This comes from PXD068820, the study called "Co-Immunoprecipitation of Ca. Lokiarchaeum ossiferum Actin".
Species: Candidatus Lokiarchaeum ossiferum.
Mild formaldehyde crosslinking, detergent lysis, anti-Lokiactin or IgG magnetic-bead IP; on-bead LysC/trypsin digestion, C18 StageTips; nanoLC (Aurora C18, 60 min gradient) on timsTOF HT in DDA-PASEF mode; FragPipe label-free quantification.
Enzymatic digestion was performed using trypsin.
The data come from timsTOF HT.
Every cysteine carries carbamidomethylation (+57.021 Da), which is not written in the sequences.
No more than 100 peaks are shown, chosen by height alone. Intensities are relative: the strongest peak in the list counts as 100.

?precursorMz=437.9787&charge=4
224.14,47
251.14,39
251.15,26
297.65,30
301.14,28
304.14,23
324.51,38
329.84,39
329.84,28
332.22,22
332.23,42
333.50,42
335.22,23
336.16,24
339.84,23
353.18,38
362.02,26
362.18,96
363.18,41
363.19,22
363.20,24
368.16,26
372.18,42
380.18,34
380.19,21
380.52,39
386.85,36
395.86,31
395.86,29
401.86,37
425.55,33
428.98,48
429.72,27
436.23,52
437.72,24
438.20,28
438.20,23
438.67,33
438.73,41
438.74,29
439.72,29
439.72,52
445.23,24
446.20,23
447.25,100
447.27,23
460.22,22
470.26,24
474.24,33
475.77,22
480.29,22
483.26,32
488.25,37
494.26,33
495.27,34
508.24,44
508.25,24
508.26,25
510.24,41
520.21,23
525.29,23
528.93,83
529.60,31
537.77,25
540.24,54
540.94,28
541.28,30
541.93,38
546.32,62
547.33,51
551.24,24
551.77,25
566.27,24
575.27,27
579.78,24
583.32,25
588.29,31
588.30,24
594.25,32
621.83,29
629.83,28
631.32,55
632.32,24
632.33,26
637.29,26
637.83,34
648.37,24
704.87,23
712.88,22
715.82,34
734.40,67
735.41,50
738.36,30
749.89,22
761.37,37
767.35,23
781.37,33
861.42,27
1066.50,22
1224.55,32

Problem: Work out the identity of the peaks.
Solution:
b_2 251.15
y_3 332.23
b_3-H2O 362.18
int. LEE 372.18
b_3 380.19
b_11+++ 401.86
y_8++ 436.23
b_8++ 439.72
y_4 447.25
b_9++ 508.25
y_5 546.32
b_10++ 551.77
b_5 566.27
y_11-H2O++ 583.32
y_7 734.40
y_7 isotope 735.41
y_14++ 749.89
b_8-NH3 861.42

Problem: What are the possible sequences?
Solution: HLEEGSKPHSTVDGKK, probability 0.99

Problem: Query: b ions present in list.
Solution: b2, b3, b5, b8, b9, b10 and b11.

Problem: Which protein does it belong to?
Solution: 2-amino-3-ketobutyrate coenzyme A ligase (NEF87_000165, A0ABY6HKG1), residues 27 to 42.

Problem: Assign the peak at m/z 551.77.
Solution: m/z 551.77 corresponds to b_10++, i.e. the first 10 residues (HLEEGSKPHS), charge 2+.